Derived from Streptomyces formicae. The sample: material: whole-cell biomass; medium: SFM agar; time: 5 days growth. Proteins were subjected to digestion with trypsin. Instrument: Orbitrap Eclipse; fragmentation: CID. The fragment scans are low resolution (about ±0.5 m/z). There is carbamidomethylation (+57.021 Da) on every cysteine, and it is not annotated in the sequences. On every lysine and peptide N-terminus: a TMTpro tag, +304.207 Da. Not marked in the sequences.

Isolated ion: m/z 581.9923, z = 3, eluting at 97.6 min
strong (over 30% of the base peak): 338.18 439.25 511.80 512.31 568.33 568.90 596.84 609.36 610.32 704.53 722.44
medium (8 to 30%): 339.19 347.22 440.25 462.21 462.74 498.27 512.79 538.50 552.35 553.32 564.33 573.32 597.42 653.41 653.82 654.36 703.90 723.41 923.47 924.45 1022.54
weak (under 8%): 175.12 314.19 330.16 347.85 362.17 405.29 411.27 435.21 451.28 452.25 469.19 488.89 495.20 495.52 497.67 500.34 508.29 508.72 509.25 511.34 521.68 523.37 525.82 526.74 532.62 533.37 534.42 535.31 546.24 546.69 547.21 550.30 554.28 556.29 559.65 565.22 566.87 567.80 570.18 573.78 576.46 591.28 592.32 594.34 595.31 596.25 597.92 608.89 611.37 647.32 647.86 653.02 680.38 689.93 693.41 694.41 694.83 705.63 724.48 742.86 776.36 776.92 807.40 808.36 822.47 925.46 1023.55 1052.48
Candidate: FAAVDDVLGLTYR [firm]
Modified residues: only the fixed ones
Bonds covered: 10 of 12
Protein's organism: Streptomyces formicae
Precursor neutral mass: 1742.955 Da
Order not fixed by the main ion series: F1-A2
Ion assignments: 175.12 y1, 338.18 y2, 347.22 b4²⁺, 439.25 y3, 440.25 y3 13C, 462.21 b6²⁺, 511.80 b7²⁺, 523.37 b2, 552.35 y4, 553.32 y4 13C, 568.33 b8²⁺, 594.34 b3, 595.31 b3 13C, 596.84 b9²⁺, 609.36 y5, 610.32 y5 13C, 653.41 b10²⁺, 693.41 b4, 694.41 b4 13C, 703.90 b11²⁺, 722.44 y6, 723.41 y6 13C, 923.47 b6, 924.45 b6 13C, 1022.54 b7, 1023.55 b7 13C